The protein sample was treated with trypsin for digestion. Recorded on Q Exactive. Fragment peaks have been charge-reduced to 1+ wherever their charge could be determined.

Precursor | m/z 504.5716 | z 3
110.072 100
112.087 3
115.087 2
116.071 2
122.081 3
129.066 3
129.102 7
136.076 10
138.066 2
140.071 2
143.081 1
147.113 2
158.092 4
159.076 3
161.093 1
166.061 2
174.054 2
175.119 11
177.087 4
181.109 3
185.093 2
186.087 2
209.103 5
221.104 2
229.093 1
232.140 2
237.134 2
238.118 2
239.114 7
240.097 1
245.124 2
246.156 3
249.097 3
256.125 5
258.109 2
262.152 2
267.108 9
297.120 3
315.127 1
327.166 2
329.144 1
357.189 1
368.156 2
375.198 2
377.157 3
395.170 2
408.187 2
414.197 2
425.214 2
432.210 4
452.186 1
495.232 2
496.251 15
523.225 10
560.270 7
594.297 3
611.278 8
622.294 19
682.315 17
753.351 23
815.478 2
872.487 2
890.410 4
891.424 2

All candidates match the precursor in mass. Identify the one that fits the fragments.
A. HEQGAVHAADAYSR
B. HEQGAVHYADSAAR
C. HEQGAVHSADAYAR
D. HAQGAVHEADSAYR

HEQGAVHAADAYSR, option A. Matching b and y ions: 13 for A, 9 for B, 9 for C and 5 for D.

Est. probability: 0.99
Fragment matches: 110.072 (imm H); 112.087 (imm R-NH3); 115.087 (AA-CO internal); 129.066 (GA internal); 136.076 (imm Y); 143.081 (AA internal); 158.092 (y1-NH3); 175.119 (y1); 181.109 (HA-CO internal); 186.087 (QG internal); 209.103 (HA internal); 237.134 (VH internal); 239.114 (a2); 240.097 (EQ-H2O internal); 245.124 (y2-NH3); 249.097 (b2-H2O); 258.109 (EQ internal); 262.152 (y2); 267.108 (b2); 297.120 (EQG-H2O internal); 315.127 (EQG internal); 329.144 (AADA internal); 377.157 (b3-H2O); 395.170 (b3); 408.187 (y3-NH3); 425.214 (y3); 452.186 (b4); 495.232 (a5); 496.251 (y4); 523.225 (b5); 594.297 (a6); 611.278 (y5); 622.294 (b6); 682.315 (y6); 753.351 (y7); 890.410 (y8)